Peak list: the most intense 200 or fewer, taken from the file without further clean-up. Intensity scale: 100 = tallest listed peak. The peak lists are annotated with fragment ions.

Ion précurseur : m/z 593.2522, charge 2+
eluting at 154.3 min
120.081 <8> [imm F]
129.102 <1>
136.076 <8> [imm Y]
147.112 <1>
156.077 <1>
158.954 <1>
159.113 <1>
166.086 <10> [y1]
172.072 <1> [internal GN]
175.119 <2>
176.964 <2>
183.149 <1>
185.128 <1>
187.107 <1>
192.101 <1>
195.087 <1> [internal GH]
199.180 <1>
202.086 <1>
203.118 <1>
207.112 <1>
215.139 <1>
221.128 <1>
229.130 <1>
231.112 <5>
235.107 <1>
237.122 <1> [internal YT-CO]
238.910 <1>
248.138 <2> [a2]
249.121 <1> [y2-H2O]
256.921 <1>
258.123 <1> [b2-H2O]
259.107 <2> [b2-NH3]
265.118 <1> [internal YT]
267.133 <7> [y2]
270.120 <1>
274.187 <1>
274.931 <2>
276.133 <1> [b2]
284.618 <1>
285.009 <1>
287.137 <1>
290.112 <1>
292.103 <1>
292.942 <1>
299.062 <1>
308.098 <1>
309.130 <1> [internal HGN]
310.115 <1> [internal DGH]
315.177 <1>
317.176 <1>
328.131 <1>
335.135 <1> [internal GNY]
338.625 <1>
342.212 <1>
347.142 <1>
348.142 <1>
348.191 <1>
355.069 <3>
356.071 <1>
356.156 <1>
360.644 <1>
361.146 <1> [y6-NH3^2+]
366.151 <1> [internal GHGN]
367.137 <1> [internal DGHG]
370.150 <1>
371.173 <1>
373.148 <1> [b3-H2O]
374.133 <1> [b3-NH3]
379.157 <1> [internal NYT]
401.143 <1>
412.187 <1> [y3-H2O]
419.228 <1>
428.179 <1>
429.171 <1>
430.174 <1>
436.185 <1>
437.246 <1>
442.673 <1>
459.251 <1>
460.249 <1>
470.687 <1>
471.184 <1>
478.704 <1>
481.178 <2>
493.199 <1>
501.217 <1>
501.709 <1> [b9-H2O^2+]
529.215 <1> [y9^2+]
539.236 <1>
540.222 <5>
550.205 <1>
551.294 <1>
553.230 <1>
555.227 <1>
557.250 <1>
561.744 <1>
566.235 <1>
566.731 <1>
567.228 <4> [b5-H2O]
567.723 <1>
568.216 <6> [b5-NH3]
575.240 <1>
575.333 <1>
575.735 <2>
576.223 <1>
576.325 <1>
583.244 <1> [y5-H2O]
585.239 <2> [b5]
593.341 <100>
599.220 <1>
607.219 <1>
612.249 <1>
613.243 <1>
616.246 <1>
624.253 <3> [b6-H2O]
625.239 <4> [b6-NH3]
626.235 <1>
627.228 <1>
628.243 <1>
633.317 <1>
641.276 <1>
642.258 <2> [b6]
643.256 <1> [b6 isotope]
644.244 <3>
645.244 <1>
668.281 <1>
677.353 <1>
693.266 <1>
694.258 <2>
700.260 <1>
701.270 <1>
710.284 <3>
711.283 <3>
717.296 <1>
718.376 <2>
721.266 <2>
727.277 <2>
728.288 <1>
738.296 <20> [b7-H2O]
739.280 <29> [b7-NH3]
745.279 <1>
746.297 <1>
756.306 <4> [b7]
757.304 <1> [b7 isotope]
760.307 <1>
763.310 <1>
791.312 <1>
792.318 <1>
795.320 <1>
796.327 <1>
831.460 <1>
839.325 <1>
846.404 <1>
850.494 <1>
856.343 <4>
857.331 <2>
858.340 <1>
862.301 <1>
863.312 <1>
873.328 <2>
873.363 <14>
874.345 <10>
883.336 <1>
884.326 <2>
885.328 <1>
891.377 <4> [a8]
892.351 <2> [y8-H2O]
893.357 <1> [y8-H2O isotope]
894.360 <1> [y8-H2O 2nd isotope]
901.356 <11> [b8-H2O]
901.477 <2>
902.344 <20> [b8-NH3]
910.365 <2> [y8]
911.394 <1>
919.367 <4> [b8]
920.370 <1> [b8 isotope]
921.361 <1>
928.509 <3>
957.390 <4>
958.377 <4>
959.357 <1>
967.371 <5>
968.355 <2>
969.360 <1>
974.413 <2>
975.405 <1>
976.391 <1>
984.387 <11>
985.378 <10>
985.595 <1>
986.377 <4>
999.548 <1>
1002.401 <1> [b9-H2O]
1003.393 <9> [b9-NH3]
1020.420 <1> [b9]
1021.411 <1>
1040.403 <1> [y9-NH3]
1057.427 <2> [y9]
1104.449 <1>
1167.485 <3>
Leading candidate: QFDGHGNYTF 99%
Molecular formula: C54H68N14O17; Mass error: +1.0 ppm; Cleavages seen: 7 of 9; Protein match: Large ribosomal subunit protein uL5 (rplE, A0A6N2SAU1); Species: Schaalia odontolytica; Precursor neutral mass: 1184.490 Da; Specificity: one end was not made by the enzyme; Stretches of unproven order: D3-H5

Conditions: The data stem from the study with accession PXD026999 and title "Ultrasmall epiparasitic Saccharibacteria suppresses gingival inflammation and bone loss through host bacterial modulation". Species of origin: Schaalia odontolytica. Sample details: material: cell wall; medium: brain heart infusion (BHI) broth; time: 24 h growth; extract: mutanolysin-released cell wall proteins. The proteins underwent trypsin digestion. MS instrument: Orbitrap Fusion.